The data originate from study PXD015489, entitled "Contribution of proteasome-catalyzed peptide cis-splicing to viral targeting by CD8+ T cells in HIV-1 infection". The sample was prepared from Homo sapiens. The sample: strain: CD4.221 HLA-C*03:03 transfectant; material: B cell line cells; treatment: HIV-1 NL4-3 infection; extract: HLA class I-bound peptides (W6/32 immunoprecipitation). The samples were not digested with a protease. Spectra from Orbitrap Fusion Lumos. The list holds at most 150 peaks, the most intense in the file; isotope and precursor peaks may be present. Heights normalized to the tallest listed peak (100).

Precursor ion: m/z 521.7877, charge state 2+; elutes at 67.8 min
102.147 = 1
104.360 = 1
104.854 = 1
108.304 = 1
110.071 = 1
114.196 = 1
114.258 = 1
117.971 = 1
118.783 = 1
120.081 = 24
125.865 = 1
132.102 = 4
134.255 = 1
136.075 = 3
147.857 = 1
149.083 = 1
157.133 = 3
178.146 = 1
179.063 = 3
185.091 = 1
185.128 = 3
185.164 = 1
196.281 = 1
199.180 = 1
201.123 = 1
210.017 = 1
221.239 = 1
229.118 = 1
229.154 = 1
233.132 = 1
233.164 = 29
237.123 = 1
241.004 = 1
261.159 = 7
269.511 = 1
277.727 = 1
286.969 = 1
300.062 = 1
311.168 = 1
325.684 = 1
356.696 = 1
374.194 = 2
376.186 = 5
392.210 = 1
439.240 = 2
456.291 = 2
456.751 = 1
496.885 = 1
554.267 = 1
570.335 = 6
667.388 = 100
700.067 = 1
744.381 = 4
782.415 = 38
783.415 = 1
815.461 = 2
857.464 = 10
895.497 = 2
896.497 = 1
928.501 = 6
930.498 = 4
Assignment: FLDPNARPL
Assignment confidence: 0.99
Modified residues: none
Elemental formula: C48H75N13O13
Theoretical neutral mass: 1041.5607 Da
Error: +0.1 ppm
Intensity explained: 78%
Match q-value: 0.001
Protein's organism: Homo sapiens
Peak assignments:
667.39	y6
782.42	y7
233.16	a2
120.08	imm F
261.16	b2
570.34	y5
376.19	b3
132.10	y1
895.50	y8
456.29	y4
439.24	internal-PNAR
229.15	y2
325.68	y6-NH3++
201.12	internal-LD-CO
229.12	internal-LD
896.50	y8 M+1
783.42	y7 M+1